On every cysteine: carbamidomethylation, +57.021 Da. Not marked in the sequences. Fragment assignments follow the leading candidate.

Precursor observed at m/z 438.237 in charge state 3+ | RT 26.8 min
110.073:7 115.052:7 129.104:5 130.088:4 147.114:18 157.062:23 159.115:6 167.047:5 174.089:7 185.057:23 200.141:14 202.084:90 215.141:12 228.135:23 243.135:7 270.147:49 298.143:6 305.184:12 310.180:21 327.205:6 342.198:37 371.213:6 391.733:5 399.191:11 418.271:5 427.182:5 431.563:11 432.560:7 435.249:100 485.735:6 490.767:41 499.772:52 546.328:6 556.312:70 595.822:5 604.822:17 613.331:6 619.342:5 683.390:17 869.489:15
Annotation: 147.114 y1 +K, 305.184 y3 +SA, 418.271 y4 +I, 546.328 y5 +Q, 683.390 y6 +H, 342.198 y6 2+, 391.733 y7 2+ +V, 869.489 y8 +S, 435.249 y8 2+, 499.772 y9 2+ +E, 556.312 y10 2+ +I, 371.213 y10 3+, 613.331 y11 2+ +N, 202.084 b2 +SN, 129.104 y1-H2O, 130.088 y1-NH3, 200.141 y2-H2O, 490.767 y9-H2O 2+, 604.822 y11-NH3 2+, 185.057 b2-NH3, 298.143 b3-NH3, 427.182 b4-NH3, 174.089 a2, 432.560 parent-NH3 3+, 215.141 int(IE-CO), 228.135 int(NI), 243.135 int(IE), 110.073 immonium H
Ranked matches:
* SNIESVHQISAK - 99%
PTMs: none
Chemical formula: C55H93N17O20
Monoisotopic mass: 1311.6783 Da
Explained intensity: 80%
Backbone bonds with an ion: 10 of 11
Organism: Homo sapiens
Measured neutral mass: 1311.689 Da

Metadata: Species: Homo sapiens. How were the ions fragmented? By HCD.